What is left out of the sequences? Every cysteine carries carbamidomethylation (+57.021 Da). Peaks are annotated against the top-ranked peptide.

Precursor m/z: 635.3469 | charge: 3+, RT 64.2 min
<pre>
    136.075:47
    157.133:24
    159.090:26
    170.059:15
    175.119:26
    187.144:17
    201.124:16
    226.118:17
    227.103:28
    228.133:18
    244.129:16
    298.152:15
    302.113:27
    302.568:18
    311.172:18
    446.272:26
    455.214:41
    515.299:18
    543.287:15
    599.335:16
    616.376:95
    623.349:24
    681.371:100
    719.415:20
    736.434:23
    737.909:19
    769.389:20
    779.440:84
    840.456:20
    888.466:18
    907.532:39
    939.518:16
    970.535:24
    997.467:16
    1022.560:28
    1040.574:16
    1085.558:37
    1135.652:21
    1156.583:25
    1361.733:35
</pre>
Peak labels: 175.119 (y1); 446.272 (y4); 616.376 (y6); 779.440 (y7); 907.532 (y8); 1022.560 (y9); 1135.652 (y10); 1361.733 (y12); 681.371 (y12^2); 737.909 (y13^2); 888.466 (y15^2); 543.287 (b4); 769.389 (b6); 298.152 (b2-NH3); 515.299 (a4); 201.124 (IS internal); 227.103 (PE internal); 244.129 (DK internal); 302.113 (WD internal); 455.214 (DIPE internal); 136.075 (imm Y); 159.090 (imm W)
Match: KWDIPELDKYGIISAR
How sure: 95%
Mass error: -0.8 ppm | Backbone bonds with an ion: 10 of 15 | Species: Aspergillus brasiliensis | Precursor neutral mass: 1903.019 Da | Stretches of unproven order: W2-D3, P5-E6, G11-I12, I13-A15

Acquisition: The sample comes from Aspergillus brasiliensis CBS 101740. Sample details: strain: CBS 101740; material: conidia; treatment: pulsed light; dose: 1.24 J/cm2. The protease used was trypsin. The mass spectrometer used for acquisition was Q Exactive HF.